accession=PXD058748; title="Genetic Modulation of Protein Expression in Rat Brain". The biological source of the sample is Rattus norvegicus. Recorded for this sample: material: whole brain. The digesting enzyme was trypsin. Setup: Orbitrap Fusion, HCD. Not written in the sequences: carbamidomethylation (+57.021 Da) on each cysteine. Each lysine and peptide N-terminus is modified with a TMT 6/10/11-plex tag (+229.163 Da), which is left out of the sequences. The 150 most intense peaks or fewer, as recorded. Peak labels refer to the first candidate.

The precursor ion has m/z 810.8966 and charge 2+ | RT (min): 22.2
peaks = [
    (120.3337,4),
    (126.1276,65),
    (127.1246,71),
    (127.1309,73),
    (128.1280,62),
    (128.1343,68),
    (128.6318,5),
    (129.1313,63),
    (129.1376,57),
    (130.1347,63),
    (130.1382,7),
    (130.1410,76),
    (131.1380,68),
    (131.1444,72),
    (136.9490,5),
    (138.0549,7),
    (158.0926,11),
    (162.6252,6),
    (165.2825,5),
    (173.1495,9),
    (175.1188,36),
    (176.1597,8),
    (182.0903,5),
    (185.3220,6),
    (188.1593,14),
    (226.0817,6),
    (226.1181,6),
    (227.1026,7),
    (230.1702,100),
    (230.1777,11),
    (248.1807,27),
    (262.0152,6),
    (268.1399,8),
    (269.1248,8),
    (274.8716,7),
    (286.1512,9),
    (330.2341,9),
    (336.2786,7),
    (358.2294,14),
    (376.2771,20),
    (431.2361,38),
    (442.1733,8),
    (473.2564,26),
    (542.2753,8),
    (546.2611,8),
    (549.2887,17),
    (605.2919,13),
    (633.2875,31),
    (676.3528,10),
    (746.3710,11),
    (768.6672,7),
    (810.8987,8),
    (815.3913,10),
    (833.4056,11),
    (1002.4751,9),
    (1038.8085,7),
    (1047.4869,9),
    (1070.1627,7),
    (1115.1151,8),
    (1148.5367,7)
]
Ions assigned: whole tag = 230.1702, tag reporter = 130.1410, tag reporter = 127.1309, tag reporter = 131.1444, tag reporter = 127.1246, tag reporter = 128.1343, tag reporter = 131.1380, tag reporter = 126.1276, tag reporter = 129.1313, tag reporter = 130.1347, tag reporter = 128.1280, tag reporter = 129.1376, y3 = 431.2361, y1 = 175.1188, b3 = 633.2875, b2 = 473.2564, b1 = 358.2294, a3 = 605.2919, y1-17 = 158.0926, b4 = 746.3710, b5 = 833.4056, b5-18 = 815.3913, y2-17 = 286.1512, a1 = 330.2341, precursor(2+) = 810.8987, y4 = 546.2611, y9 = 1148.5367, tag reporter = 130.1382
Candidate sequences:
1. QDCISLEDQQR	99%
Modified residues: only the fixed ones
Calculated mass: 1619.7776 Da
Backbone bonds with an ion: 8 of 10
Neutral mass: 1619.779 Da
Residues whose order the peaks leave open: L6-E7